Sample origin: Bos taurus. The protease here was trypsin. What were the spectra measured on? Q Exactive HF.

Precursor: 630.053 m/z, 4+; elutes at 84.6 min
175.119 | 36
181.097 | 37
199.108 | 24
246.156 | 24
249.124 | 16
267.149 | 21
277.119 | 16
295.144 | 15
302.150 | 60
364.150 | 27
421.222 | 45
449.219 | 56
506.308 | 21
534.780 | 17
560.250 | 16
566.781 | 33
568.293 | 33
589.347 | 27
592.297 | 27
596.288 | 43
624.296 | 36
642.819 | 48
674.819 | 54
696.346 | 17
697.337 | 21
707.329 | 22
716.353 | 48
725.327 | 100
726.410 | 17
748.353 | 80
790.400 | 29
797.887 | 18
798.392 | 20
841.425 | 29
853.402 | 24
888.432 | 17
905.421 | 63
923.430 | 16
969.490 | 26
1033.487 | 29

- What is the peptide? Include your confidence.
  {"PGFFFEPTVFTDVQDHM[Oxidation]FIAR": "strong"}

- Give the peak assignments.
  b6 = 725.33, y12 2+ = 748.35, y7 = 905.42, b3 = 302.15, b4 = 449.22, y11 2+ = 674.82, y11-CH4SO 2+ = 642.82, y12-CH4SO 2+ = 716.35, a4 = 421.22, b5 = 596.29, internal PT-H2O = 181.10, y1 = 175.12, y10 2+ = 624.30, y9 2+ = 566.78, a5 = 568.29, y7-CH4SO = 841.43, y6 = 790.40, y8 = 1033.49, y5-CH4SO = 589.35, y10-CH4SO 2+ = 592.30, internal FTD = 364.15, y8-CH4SO = 969.49, y2 = 246.16, internal PT = 199.11, a6 = 697.34, internal FF-CO = 267.15, y4 = 506.31, y13 2+ isotope = 798.39, y13 2+ = 797.89, y9-CH4SO 2+ = 534.78, y15-NH3 2+ = 888.43, b8 = 923.43, internal FT = 249.12, internal FE = 277.12, internal FF = 295.14

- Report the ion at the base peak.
  What appears at m/z 725.327 is b6, namely the first 6 residues (PGFFFE), charge 1+.

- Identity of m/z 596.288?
  At m/z 596.288 the ion is b5, which denotes the first 5 residues (PGFFF), charge 1+.

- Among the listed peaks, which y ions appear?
  y1, y2, y4, y6, y7, y8, y9, y10, y11, y12 and y13.

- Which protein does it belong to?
  10-formyltetrahydrofolate dehydrogenase (ALDH1L1, E1BMG9), residues 782 to 802.